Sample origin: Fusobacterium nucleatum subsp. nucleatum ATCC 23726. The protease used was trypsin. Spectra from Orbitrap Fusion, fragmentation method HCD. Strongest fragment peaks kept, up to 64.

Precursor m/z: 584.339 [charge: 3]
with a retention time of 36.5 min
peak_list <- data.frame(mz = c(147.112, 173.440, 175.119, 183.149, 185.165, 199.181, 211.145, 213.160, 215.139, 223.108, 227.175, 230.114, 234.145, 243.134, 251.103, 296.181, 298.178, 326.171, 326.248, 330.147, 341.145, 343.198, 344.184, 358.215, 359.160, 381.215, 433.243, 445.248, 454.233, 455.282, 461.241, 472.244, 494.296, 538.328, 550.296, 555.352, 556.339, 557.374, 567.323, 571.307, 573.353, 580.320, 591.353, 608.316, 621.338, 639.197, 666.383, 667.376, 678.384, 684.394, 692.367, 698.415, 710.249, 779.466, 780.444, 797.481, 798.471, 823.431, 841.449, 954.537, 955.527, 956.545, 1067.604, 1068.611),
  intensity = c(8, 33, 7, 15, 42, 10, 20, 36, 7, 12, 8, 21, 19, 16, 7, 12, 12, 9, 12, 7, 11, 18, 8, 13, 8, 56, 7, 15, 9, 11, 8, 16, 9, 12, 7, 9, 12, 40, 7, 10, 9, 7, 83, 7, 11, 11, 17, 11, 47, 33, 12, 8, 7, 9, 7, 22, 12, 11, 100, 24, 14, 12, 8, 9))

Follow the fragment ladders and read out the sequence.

The precursor has m/z 584.339 and charge 3+, which gives a neutral mass of 1749.995 Da.

Take water plus a proton (19.018) as the start and read the y series from the C-terminus:
y1 147.112: +128.094 = K
y2 234.145: +87.033 = S
y3 381.215: +147.070 = F
y4 494.296: +113.081 = L/I
y5 591.353: +97.057 = P
y6 678.384: +87.031 = S
y7 841.449: +163.065 = Y
y8 954.537: +113.088 = L/I
y9 1067.604: +113.067 = L/I
Whole peptide (MH+) minus the last y ion: 683.40 = a gap that this step does not resolve

b series, reading in from the N-terminus, initial value a proton (1.007):
b2 213.160: +212.153 = a gap that may be L/I + V (this step gives no order)
b3 326.248: +113.088 = L/I
b4 455.282: +129.034 = E
b5 556.339: +101.057 = T
b6 684.394: +128.055 = Q
b7 797.481: +113.087 = L/I

Combined: {212.153}LETQLLYSPLFSK. These steps give only the mass of each gap. Each L may be isoleucine.

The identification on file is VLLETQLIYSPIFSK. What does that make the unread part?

The gap of 212.153 is VL, calculated 212.152.
Total: 1749.992 Da calculated, 1749.995 Da from the precursor.

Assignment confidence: almost certain, 99%
Peak labels:
ion	m/z
y1	147.112
PI-CO internal	183.149
a2	185.165
LL-CO internal	199.181
PI internal	211.145
b2	213.160
LE-CO internal	215.139
YS-CO internal	223.108
LL internal	227.175
TQ internal	230.114
y2	234.145
LE internal	243.134
YS internal	251.103
y5^2	296.181
SPI internal	298.178
LET-H2O internal	326.171
b3	326.248
ETQ-H2O internal	341.145
TQL internal	343.198
LET internal	344.184
PIF internal	358.215
ETQ internal	359.160
y3	381.215
SPIF internal	445.248
b4	455.282
IYSP internal	461.241
LETQ internal	472.244
y4	494.296
b5-H2O	538.328
b5	556.339
y5	591.353
b6-H2O	666.383
b6-NH3	667.376
y6	678.384
b6	684.394
b7-H2O	779.466
b7-NH3	780.444
b7	797.481
y7-H2O	823.431
y7	841.449
y8	954.537
y9	1067.604
y9 M+1	1068.611